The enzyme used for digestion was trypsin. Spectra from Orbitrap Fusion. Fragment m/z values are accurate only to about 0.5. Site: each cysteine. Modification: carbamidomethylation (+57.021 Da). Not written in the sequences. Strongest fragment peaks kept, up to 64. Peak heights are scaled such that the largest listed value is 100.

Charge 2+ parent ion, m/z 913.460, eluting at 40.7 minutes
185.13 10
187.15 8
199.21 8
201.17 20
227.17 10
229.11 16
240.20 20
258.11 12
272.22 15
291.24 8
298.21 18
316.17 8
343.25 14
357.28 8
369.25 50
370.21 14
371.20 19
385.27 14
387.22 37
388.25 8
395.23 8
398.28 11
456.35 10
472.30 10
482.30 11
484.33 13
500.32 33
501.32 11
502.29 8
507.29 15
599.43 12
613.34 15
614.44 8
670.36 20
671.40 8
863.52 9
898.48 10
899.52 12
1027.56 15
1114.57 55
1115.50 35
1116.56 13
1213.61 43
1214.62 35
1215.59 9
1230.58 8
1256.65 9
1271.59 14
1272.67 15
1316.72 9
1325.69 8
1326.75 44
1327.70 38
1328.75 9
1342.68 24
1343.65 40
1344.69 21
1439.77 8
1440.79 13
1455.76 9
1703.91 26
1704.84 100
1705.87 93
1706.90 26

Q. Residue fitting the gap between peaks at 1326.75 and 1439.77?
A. The two peaks differ by 113.02; this matches leucine or isoleucine (L/I), residue mass 113.08.

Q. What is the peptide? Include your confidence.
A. DISAILVSEDIYTDSGK
ID confidence: 99%

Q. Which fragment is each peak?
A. 291.24 (y3); 507.29 (y5); 670.36 (y6); 898.48 (y8); 1027.56 (y9); 1114.57 (y10); 1213.61 (y11); 1326.75 (y12); 1439.77 (y13); 229.11 (b2); 316.17 (b3); 387.22 (b4); 500.32 (b5); 613.34 (b6); 187.15 (y2-NH3); 298.21 (b3-H2O); 369.25 (b4-H2O); 482.30 (b5-H2O); 201.17 (a2); 472.30 (a5); 370.21 (b4-H2O M+1); 501.32 (b5 M+1); 671.40 (y6 M+1); 1115.50 (y10 M+1); 1214.62 (y11 M+1); 1327.70 (y12 M+1)

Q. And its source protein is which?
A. Shwachman-Bodian-Diamond syndrome protein (Nmar_0430, A9A5C7), residues 35 to 51.

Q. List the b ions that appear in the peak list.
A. b2, b3, b4, b5 and b6.